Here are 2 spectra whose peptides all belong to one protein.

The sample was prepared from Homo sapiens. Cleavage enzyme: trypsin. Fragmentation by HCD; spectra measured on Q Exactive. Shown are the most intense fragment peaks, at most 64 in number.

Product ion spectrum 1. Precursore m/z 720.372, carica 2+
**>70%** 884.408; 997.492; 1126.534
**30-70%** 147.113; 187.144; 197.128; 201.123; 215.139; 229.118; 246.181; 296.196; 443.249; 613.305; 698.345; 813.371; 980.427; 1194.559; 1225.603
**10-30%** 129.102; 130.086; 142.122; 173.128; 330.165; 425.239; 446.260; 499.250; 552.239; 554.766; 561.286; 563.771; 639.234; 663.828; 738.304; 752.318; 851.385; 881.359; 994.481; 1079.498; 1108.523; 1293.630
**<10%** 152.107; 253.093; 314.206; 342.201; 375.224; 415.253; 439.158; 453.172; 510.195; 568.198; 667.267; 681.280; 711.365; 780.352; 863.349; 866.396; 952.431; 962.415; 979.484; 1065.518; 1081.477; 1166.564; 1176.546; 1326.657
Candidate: LTVELADHDAEVK [almost certain]
Explained peaks:
147.113  y1
246.181  y2
375.224  y3
446.260  y4
561.286  y5
698.345  y6
813.371  y7
884.408  y8
997.492  y9
499.250  y9^2
1126.534  y10
563.771  y10^2
1225.603  y11
613.305  y11^2
1326.657  y12
663.828  y12^2
215.139  b2
314.206  b3
443.249  b4
994.481  b9
1065.518  b10
1194.559  b11
1293.630  b12
129.102  y1-18
130.086  y1-17
866.396  y8-18
979.484  y9-18
1108.523  y10-18
554.766  y10-18^2
197.128  b2-18
296.196  b3-18
425.239  b4-18
1176.546  b11-18
187.144  a2
415.253  a4
1166.564  a11
711.365  prec-18^2
173.128  internal-TV-28
201.123  internal-TV
229.118  internal-VE
253.093  internal-DH
330.165  internal-TVE
342.201  internal-VEL
439.158  internal-ADHD
453.172  internal-HDAE

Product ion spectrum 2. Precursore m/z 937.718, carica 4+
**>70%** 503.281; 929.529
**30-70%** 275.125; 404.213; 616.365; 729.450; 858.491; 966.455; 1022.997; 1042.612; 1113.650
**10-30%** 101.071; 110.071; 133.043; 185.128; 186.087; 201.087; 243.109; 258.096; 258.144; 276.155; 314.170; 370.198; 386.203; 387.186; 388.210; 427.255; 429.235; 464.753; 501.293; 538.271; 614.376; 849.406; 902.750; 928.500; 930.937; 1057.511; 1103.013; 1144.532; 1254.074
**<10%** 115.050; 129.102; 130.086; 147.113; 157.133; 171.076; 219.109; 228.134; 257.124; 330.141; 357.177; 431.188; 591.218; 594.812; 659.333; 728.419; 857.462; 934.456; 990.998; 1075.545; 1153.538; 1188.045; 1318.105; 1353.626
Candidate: HHLIINEAM(ox)LEDAGHYALC(cam)TSGGQALAELIVQEK [almost certain]
Explained peaks:
147.113  y1
276.155  y2
404.213  y3
503.281  y4
616.365  y5
729.450  y6
858.491  y7
929.529  y8
1042.612  y9
1113.650  y10
275.125  b2
388.210  b3
501.293  b4
614.376  b5
728.419  b6
857.462  b7
429.235  b7^2
928.500  b8
464.753  b8^2
538.271  b9^2
594.812  b10^2
659.333  b11^2
849.406  b15^2
930.937  b16^2
966.455  b17^2
1022.997  b18^2
1103.013  b19^2
1153.538  b20^2
1254.074  b23^2
1318.105  b24^2
1353.626  b25^2
902.750  b25^3
129.102  y1-18
130.086  y1-17
258.144  y2-18
386.203  y3-18
387.186  y3-17
370.198  b3-18
1144.532  b20-18^2
1188.045  b21-18^2
115.050  internal-GG
157.133  internal-AL-28
185.128  internal-AL
186.087  internal-GQ
201.087  internal-EA
228.134  internal-IN
243.109  internal-GGQ
257.124  internal-GQA
314.170  internal-LAE
330.141  internal-SGGQ
357.177  internal-INE
427.255  internal-LAEL
101.071  imm Q
110.071  imm H
133.043  imm C(cam)

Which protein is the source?
Myosin-binding protein C, cardiac-type (MYBPC3, Q14896).

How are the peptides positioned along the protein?
LTVELADHDAEVK (383-395), HHLIINEAMLEDAGHYALCTSGGQALAELIVQEK (510-543).

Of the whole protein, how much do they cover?
The peptides cover 47 of the 1274 residues, i.e. 4%.